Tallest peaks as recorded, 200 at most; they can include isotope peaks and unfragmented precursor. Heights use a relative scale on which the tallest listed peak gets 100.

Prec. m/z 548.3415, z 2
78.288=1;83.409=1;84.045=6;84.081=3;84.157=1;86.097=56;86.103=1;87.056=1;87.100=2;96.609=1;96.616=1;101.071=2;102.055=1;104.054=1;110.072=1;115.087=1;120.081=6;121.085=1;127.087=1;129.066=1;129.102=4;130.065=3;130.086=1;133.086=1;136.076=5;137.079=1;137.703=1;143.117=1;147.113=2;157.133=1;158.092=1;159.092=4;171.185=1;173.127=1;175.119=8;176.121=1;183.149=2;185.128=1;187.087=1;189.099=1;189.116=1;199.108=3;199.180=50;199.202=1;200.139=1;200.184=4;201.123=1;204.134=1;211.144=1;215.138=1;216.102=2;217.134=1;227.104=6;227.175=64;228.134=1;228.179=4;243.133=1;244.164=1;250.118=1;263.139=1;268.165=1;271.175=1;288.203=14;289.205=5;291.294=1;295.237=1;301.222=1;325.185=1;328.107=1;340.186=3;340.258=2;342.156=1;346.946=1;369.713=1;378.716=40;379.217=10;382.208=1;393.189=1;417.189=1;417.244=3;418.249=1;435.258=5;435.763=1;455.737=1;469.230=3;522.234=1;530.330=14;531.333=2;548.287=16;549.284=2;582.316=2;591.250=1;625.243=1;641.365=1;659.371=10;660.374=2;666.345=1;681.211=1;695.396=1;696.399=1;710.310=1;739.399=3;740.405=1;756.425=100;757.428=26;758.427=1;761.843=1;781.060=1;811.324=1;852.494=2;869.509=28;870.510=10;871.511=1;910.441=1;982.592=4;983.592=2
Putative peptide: ILLPELELR
Match confidence: almost certain
PTMs: none
Calculated mass: 1094.6699 Da
Mass error: -1.4 ppm
Share of listed intensity explained: 84%
Bonds covered: 8 of 8
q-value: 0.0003
Observed mass: 1094.668 Da
What each peak is: 175.119: y1 | 288.203: y2 | 417.244: y3 | 530.330: y4 | 659.371: y5 | 756.425: y6 | 378.716: y6²⁺ | 869.509: y7 | 435.258: y7²⁺ | 982.592: y8 | 227.175: b2 | 340.258: b3 | 158.092: y1-NH3 | 271.175: y2-NH3 | 641.365: y5-H2O | 739.399: y6-NH3 | 369.713: y6-H2O²⁺ | 199.180: a2 | 183.149: internal LP-CO | 199.108: internal PE-CO | 211.144: internal LP | 215.138: internal EL-CO | 227.104: internal PE | 243.133: internal EL | 340.186: internal LPE | 469.230: internal PELE | 582.316: internal PELEL | 84.045: immonium E-H2O | 86.097: immonium L/I | 102.055: immonium E | 87.100: immonium L/I+i | 176.121: y1+i | 200.184: a2+i | 228.179: b2+i | 289.205: y2+i | 379.217: y6²⁺+i | 418.249: y3+i | 435.763: y7²⁺+i | 531.333: y4+i | 660.374: y5+i | 740.405: y6-NH3+i | 757.428: y6+i | 758.427: y6+2i | 870.510: y7+i | 871.511: y7+2i | 983.592: y8+i

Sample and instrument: The sample analysed here came from Segatella baroniae B14. Sample details: strain: B14; material: cells; medium: M2-B. Proteins were proteolysed with trypsin. MS instrument: Q Exactive HF | fragmentation: HCD.